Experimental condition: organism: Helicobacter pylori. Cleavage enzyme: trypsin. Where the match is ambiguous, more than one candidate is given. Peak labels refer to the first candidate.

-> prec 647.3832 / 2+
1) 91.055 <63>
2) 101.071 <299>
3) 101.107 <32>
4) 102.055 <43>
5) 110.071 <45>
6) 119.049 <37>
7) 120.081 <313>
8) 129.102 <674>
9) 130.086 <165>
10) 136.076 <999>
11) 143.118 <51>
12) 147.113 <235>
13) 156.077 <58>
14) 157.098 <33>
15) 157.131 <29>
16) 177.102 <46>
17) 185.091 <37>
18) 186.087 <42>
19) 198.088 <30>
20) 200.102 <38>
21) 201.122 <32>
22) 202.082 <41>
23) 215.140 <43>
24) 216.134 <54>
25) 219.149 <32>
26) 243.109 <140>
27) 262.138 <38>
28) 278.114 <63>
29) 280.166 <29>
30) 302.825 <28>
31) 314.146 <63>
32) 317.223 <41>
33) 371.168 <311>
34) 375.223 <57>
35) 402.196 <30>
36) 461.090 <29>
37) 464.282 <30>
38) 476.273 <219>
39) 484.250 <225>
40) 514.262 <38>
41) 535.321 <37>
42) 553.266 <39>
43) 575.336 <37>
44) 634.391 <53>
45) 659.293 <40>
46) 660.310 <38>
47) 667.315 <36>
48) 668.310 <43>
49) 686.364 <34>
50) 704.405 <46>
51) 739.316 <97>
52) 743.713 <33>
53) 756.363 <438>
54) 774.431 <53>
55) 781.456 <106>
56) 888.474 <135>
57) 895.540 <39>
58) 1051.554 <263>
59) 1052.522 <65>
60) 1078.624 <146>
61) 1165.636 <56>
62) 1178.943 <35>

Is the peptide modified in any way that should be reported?
Nope.

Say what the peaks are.
147.113  y1 +K
317.223  y3 +GL
464.282  y4 +F
535.321  y5 +A
634.391  y6 +V
781.456  y7 +F
1078.624  y10 +PSI
1165.636  y11 +S
216.134  b2 +KS
129.102  y1-H2O
130.086  y1-NH3
101.107  a1
120.081  immonium F

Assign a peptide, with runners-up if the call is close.
KSPSIFVAFGLK (99%)

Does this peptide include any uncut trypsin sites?
The sequence shows 1: after K1.

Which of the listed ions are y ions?
y1, y3, y4, y5, y6, y7, y10 and y11.

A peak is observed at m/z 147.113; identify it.
Identity of m/z 147.113: y1 - the last residue (K), charge 1+.

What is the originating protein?
Isoleucine--tRNA ligase (ileS, P56456, Helicobacter pylori), residues 207 to 218.